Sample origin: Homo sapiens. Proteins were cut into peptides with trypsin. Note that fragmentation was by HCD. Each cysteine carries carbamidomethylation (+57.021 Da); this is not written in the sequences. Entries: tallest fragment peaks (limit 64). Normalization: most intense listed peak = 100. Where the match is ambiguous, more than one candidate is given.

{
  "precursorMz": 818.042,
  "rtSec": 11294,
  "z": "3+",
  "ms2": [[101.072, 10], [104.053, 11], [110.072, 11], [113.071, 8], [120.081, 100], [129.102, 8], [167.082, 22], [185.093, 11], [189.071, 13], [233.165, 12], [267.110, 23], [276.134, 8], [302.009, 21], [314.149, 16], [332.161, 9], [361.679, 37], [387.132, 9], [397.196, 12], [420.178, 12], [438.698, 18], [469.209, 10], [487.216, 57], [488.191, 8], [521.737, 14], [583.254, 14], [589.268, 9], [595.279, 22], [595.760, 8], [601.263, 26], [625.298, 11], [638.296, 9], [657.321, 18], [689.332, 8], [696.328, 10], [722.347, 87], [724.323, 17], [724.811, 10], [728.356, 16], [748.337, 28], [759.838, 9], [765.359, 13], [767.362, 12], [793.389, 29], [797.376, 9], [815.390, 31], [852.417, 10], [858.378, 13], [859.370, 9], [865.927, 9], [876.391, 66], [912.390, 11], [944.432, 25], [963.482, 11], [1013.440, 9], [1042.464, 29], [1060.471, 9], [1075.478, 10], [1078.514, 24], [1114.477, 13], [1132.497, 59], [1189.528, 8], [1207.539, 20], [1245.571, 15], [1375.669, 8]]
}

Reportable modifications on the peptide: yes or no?
Negative.

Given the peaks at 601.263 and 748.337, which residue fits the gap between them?
A difference of 147.074 is observed; it matches phenylalanine (F), residue mass 147.068.

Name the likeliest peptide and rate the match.
CPETLFQPSFIGMESAGIHETT
Estimated confidence: 0.99

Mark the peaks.
120.081: immonium F
876.391: b7
1132.497: y11
487.216: y4
815.390: y8
1042.464: b9-18
748.337: b6
601.263: b5
944.432: y9
267.110: internal HE
167.082: internal PS-18
1207.539: b10
657.321: y6
728.356: y7
314.149: internal PSF-18
1245.571: y12
583.254: b5-18
1114.477: y11-18
858.378: b7-18
189.071: internal GM
185.093: internal PS
104.053: immonium M
110.072: immonium H
1075.478: y10
469.209: y4-18
101.072: immonium Q
1060.471: b9
797.376: y8-18
332.161: internal PSF
387.132: b3
859.370: b7-17
689.332: y19^3
276.134: internal FQ
1189.528: b10-18